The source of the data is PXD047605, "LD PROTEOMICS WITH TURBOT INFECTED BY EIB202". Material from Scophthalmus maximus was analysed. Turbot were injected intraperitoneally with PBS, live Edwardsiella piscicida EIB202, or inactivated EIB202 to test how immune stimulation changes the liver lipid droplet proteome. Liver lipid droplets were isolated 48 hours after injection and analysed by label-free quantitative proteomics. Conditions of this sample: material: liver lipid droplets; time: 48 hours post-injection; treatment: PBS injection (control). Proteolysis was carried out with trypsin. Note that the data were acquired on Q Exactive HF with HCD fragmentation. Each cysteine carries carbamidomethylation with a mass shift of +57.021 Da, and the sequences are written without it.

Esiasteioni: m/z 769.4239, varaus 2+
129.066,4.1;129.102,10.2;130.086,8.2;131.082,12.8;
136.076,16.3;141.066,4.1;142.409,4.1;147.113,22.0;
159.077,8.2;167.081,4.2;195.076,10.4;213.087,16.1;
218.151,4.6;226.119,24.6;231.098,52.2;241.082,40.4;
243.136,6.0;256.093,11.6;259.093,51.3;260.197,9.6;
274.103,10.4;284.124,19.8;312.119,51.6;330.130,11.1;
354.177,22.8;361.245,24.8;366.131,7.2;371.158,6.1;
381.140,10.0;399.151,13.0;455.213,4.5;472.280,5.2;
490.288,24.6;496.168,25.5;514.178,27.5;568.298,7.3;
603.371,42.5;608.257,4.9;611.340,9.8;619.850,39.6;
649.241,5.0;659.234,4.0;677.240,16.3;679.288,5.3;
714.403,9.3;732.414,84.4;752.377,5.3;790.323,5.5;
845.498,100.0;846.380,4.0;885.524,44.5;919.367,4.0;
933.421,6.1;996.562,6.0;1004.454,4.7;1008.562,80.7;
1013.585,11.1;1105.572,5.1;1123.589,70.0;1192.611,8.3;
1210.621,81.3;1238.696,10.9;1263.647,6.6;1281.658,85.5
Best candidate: ADIPQQPMGIVAVAK
How sure: 90%
Calculated monoisotopic mass: 1536.8334 Da; Mass error: -0.1 ppm; Intensity explained: 13%; Backbone bonds with an ion: 5 of 14; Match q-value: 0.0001; Order taken from the database: A1-I3, P4-Q5, P7-V13
Peaks accounted for: 885.524 (y_9), 619.850 (y_12^2), 147.113 (y_1), 1013.585 (y_10), 1238.696 (y_12), 129.102 (y_1-H2O), 611.340 (y_12-NH3^2), 159.077 (a_2), 130.086 (y_1-NH3), 996.562 (y_10-NH3), 218.151 (y_2)
Likely co-fragmented peptide: EEASDYLELETIK, 2+, precursor 770.38. Ions: 259.093 (b_2), 260.197 (y_2), 330.130 (b_3), 361.245 (y_3), 490.288 (y_4), 603.371 (y_5), 732.414 (y_6), 845.498 (y_7), 1008.562 (y_8), 1123.589 (y_9), 1210.621 (y_10), 1281.658 (y_11)